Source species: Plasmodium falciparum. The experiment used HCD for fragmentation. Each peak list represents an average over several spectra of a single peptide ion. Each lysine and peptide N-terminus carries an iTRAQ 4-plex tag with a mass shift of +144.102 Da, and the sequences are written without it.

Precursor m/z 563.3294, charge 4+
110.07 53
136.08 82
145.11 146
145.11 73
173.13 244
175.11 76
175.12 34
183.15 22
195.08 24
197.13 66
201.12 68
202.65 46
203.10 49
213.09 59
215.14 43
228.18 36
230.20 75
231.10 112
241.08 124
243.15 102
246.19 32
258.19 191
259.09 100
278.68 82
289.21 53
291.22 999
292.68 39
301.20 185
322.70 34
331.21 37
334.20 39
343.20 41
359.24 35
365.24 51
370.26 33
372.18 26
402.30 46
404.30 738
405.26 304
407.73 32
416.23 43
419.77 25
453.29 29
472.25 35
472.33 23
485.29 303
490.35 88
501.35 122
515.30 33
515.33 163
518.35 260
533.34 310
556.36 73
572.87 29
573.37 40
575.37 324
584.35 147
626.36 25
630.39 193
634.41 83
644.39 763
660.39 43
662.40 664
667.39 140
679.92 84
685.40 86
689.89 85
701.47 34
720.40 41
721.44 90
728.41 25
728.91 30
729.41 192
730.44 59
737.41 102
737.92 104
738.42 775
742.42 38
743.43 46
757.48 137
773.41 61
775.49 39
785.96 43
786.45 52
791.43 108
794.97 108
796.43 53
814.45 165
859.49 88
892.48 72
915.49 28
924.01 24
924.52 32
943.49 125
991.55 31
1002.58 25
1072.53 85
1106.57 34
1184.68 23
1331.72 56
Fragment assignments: 291.22 is y1 +K; 404.30 is y2 +L; 202.65 is y2(2+); 533.34 is y3 +E; 791.43 is y5 +EE; 892.48 is y6 +T; 991.55 is y7 +V; 1106.57 is y8 +D; 689.89 is y9(2+) +K; 738.42 is y10(2+) +P; 258.19 is b1 +I; 405.26 is b2 +F; 518.35 is b3 +I; 575.37 is b4 +G; 662.40 is b5 +S; 775.49 is b6 +I; 572.87 is b8(2+) +PK; 630.39 is b9(2+) +D; 679.92 is b10(2+) +V; 794.97 is b12(2+) +TE; 859.49 is b13(2+) +E; 924.01 is b14(2+) +E; 515.33 is y3-H2O; 773.41 is y5-H2O; 729.41 is y10-H2O(2+); 644.39 is b5-H2O; 757.48 is b6-H2O; 721.44 is b11-H2O(2+); 785.96 is b12-H2O(2+); 786.45 is b12-NH3(2+); 915.49 is b14-NH3(2+); 230.20 is a1; 490.35 is a3; 634.41 is a5; 173.13 is int SI-CO; 201.12 is int SI; 203.10 is int TE-CO; 213.09 is int TE-H2O; 231.10 is int TE; 241.08 is int EE-H2O; 259.09 is int EE; 370.26 is int PK; 372.18 is int EEL; 485.29 is int PKD; 584.35 is int PKDV; 685.40 is int PKDVT; 814.45 is int PKDVTE; 145.11 is cleaved tag; 573.37 is b8(2+)+i; 924.52 is b14(2+)+i
Match: IFIGSIPKDVTEEELK - very high, 99%
Chemical formula: C95[13C]9H172N21[15N]3O30; Calculated mass: 2249.2884 Da; Bond coverage: 15 of 15; Residues the ladder does not order: none